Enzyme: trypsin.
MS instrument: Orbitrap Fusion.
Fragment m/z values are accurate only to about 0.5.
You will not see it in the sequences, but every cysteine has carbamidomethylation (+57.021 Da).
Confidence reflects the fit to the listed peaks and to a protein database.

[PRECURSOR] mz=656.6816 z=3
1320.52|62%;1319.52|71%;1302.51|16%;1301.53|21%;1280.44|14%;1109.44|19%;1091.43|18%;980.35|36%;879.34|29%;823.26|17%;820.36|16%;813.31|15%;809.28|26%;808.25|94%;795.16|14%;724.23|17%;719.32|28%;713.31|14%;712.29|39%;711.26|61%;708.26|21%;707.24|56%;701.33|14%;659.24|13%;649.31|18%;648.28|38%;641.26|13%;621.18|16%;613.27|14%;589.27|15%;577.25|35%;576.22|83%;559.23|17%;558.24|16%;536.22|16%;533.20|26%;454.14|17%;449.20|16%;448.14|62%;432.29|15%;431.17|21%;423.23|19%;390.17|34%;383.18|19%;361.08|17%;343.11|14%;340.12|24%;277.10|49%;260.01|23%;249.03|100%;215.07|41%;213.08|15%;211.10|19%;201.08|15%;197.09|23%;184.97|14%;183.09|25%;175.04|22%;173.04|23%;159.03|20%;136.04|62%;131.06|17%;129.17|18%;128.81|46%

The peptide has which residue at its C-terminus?
Residue: arginine (R).

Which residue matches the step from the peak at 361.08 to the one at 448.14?
The spacing comes out at 87.06. That corresponds to serine (S), residue mass 87.03.

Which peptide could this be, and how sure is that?
LYLMKPIETATMQSSVR
Probability correct: 99%

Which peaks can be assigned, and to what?
175.04  y1
361.08  y3
448.14  y4
576.22  y5
707.24  y6
808.25  y7
879.34  y8
980.35  y9
1109.44  y10
1319.52  y12
724.23  y13(2+)
277.10  b2
390.17  b3
343.11  y3-H2O
558.24  y5-H2O
559.23  y5-NH3
1091.43  y10-H2O
1301.53  y12-H2O
536.22  b9-H2O(2+)
249.03  a2
431.17  y4-NH3 or y8-H2O(2+)
136.04  imm(Y)
449.20  y4 iso1
577.25  y5 iso1
708.26  y6 iso1
809.28  y7 iso1
1302.51  y12-H2O iso1
1320.52  y12 iso1

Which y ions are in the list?
y1, y3, y4, y5, y6, y7, y8, y9, y10, y12 and y13.

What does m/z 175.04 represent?
The identity of the m/z 175.04 peak is y1: the last residue (R), charge 1+.

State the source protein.
Magnesium-protoporphyrin IX monomethyl ester [oxidative] cyclase (acsF, Q118B4), residues 342 to 358.

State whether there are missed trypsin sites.
It has none.